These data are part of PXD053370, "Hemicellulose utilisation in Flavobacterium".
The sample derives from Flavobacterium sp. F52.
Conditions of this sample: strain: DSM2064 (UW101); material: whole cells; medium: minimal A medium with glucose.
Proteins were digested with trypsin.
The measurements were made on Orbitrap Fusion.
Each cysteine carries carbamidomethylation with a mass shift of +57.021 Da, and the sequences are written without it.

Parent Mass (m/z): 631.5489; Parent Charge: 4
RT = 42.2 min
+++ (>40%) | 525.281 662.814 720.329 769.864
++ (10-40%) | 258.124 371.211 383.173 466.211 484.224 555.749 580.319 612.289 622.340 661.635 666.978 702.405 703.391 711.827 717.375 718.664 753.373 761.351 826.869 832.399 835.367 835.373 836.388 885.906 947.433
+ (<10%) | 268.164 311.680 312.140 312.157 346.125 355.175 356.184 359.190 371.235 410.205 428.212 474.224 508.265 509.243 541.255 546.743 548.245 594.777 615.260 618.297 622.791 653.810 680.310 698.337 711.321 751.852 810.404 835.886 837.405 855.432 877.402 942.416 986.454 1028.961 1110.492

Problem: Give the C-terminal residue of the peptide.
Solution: Arginine (R).

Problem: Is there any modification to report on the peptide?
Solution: Negative.

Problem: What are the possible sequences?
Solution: WALPGPMTMVDTLYDDHYKNR - high, 99%

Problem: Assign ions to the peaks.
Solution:
b2	258.124
int LPG	268.164
y5++	359.190
b3	371.211
int PGPM	383.173
y7++	474.224
int PGPMT	484.224
b5	525.281
y8-H2O++	546.743
y8++	555.749
y4	580.319
y9++	612.289
int PGPMTM	615.260
b6	622.340
y10-H2O++	653.810
y10++	662.814
y16+++	666.978
y11-H2O++	711.321
y11-NH3++	711.827
y5	717.375
y11++	720.329
b7	753.373
y12-NH3++	761.351
y12++	769.864
y13-NH3++	826.869
y6	832.399
y13++	835.373
y14-NH3++	877.402
y14++	885.906
y15-H2O++	942.416
y7	947.433
y8	1110.492

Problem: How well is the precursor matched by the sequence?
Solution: theoretical_mz=631.5503; error=-2.3 ppm.